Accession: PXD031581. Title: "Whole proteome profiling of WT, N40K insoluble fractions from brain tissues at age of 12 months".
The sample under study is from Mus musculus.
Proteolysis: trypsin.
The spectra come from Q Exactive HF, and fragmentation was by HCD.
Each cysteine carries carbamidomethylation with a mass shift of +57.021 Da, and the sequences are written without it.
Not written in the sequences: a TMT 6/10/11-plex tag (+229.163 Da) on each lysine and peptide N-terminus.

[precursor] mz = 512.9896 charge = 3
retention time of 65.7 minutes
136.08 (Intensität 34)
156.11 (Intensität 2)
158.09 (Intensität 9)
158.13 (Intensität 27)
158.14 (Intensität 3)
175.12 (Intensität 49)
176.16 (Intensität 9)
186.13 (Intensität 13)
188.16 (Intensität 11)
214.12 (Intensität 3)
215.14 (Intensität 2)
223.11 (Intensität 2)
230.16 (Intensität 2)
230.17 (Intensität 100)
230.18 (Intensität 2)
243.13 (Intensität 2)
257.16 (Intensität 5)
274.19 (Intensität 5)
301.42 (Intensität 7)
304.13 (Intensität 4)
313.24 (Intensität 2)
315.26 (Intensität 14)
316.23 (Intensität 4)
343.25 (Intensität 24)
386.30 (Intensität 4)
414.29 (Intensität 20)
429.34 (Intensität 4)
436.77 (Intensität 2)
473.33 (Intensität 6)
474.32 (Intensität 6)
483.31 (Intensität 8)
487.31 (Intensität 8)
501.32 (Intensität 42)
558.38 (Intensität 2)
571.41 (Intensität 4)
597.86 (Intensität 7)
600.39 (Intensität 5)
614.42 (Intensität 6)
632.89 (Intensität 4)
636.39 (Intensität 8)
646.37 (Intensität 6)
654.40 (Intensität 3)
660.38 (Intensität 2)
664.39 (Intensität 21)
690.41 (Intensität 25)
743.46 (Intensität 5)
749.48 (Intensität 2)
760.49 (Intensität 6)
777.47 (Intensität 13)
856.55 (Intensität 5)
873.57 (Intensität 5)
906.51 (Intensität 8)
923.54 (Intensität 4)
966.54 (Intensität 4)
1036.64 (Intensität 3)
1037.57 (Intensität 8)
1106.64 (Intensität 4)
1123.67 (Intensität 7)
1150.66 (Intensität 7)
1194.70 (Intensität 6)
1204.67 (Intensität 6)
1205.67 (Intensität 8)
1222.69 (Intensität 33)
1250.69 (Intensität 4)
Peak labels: [(175.12, "y1"), (274.19, "y2"), (316.23, "y3++"), (760.49, "y4"), (873.57, "y5"), (1036.64, "y6"), (1123.67, "y7"), (1194.70, "y8"), (597.86, "y8++"), (343.25, "b1"), (414.29, "b2"), (501.32, "b3"), (664.39, "b4"), (777.47, "b5"), (906.51, "b6"), (158.09, "y1-NH3"), (257.16, "y2-NH3"), (614.42, "y3-NH3"), (743.46, "y4-NH3"), (856.55, "y5-NH3"), (1106.64, "y7-NH3"), (483.31, "b3-H2O"), (646.37, "b4-H2O"), (315.26, "a1"), (386.30, "a2"), (473.33, "a3"), (636.39, "a4"), (749.48, "a5"), (215.14, "LE-CO internal"), (243.13, "LE internal"), (487.31, "EK internal"), (600.39, "LEK internal"), (136.08, "imm(Y)"), (230.17, "cleaved tag")]
Candidate peptides: {"LASYLEKVR": "very strong, 99%"}
Mods: only the fixed ones; Formula: C65[13C]8H123N15[15N]2O18; Error: +1.9 ppm; Cleavages seen: 8 of 8; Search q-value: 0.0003; Protein: Keratin, type I cuticular Ha5 (Krt35, Q497I4); Residues: 108-116; Protein's organism: Mus musculus; Neutral mass: 1535.947 Da